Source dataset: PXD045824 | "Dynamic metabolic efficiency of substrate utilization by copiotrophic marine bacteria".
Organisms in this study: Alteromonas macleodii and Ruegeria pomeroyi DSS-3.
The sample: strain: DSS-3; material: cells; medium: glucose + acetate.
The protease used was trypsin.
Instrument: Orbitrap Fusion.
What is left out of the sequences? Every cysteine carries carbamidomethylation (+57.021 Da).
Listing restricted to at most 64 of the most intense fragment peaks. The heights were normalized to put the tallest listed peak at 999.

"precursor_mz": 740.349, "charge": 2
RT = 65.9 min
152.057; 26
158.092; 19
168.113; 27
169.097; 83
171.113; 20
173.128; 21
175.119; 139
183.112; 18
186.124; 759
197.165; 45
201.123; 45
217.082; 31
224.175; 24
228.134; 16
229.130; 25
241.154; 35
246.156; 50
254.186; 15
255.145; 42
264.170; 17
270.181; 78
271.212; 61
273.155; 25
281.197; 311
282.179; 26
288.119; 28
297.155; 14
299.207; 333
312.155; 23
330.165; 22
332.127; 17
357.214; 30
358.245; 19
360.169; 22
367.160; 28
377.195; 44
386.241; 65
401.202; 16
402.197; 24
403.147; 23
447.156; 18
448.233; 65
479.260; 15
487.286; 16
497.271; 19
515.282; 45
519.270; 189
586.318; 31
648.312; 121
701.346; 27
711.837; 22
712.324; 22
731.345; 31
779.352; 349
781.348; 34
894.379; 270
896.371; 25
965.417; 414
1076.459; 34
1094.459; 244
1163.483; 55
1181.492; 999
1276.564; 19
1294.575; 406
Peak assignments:
* 158.09 = y1-NH3
* 168.11 = b2-H2O
* 169.10 = b2-NH3
* 173.13 = internal-IS-CO
* 175.12 = y1
* 183.11 = internal-IS-H2O
* 186.12 = b2
* 201.12 = internal-IS
* 217.08 = internal-SE
* 229.13 = y2-NH3
* 246.16 = y2
* 271.21 = a3
* 281.20 = b3-H2O
* 282.18 = b3-NH3
* 288.12 = internal-SEA
* 299.21 = b3
* 312.16 = internal-ISE-H2O
* 330.17 = internal-ISE
* 332.13 = internal-MEA
* 358.25 = a4
* 360.17 = y3-NH3
* 377.20 = y3
* 386.24 = b4
* 401.20 = internal-ISEA
* 403.15 = internal-SEAD
* 447.16 = internal-EADM
* 448.23 = y4
* 487.29 = a5
* 497.27 = b5-H2O
* 515.28 = b5
* 519.27 = y5
* 586.32 = b6
* 648.31 = y6
* 701.35 = b7
* 711.84 = y13^2
* 731.35 = precursor-H2O^2
* 779.35 = y7
* 894.38 = y8
* 965.42 = y9
* 1094.46 = y10
* 1163.48 = y11-H2O
* 1181.49 = y11
* 1276.56 = y12-H2O
* 1294.58 = y12
Shortlist: {"GKISEADMEAAMAR": 0.99}
Formula: C59H102N18O22S2
Calculated monoisotopic mass: 1478.6857 Da
Explained intensity: 91%
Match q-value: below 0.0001
Organism: Ruegeria pomeroyi
Order taken from the database: none